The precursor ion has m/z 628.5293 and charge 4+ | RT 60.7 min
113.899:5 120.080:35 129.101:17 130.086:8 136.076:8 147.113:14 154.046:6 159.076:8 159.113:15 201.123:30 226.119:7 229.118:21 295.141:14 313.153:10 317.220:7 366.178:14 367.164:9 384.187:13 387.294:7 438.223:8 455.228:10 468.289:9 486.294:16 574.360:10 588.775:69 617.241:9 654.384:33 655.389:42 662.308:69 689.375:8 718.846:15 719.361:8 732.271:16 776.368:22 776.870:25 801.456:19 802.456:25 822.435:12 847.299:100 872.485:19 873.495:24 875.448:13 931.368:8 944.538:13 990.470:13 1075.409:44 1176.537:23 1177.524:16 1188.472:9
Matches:
1. KEEDDDDIDLFGEDDADKEAVK (almost certain)
PTMs: none | Formula: C104H159N25O47 | Theoretical neutral mass: 2510.0820 Da | Share of listed intensity explained: 63% | Bonds covered: 13 of 21 | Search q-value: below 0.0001 | Protein match: EF-1 guanine nucleotide exchange domain-containing protein (TGME49_226410, S8EUM4) | Taxon: Toxoplasma gondii | Measured neutral mass: 2510.088 Da
Fragment assignments:
113.899 5 none
120.080 35 imm F
129.101 17 y_1-H2O
130.086 8 y_1-NH3
136.076 8 none
147.113 14 y_1
154.046 6 none
159.076 8 none
159.113 15 y_3++
201.123 30 internal DI-CO
226.119 7 none
229.118 21 internal DI
295.141 14 none
313.153 10 none
317.220 7 y_3
366.178 14 none
367.164 9 none
384.187 13 none
387.294 7 none
438.223 8 y_8++
455.228 10 none
468.289 9 none
486.294 16 none
574.360 10 y_5
588.775 69 y_11++
617.241 9 b_5
654.384 33 none
655.389 42 none
662.308 69 y_12++
689.375 8 y_6
718.846 15 y_13++
719.361 8 none
732.271 16 b_6
776.368 22 y_14++
776.870 25 y_14++ isotope
801.456 19 none
802.456 25 none
822.435 12 none
847.299 100 b_7
872.485 19 none
873.495 24 none
875.448 13 y_8
931.368 8 none
944.538 13 none
990.470 13 y_9
1075.409 44 b_9
1176.537 23 y_11
1177.524 16 none
1188.472 9 b_10

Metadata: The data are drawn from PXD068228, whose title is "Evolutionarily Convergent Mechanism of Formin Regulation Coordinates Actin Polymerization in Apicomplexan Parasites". The biological source of the sample is Toxoplasma gondii ME49. Recorded for this sample: strain: ME49; extract: in-gel tryptic digest. Cleavage enzyme: trypsin. MS used: Orbitrap Eclipse.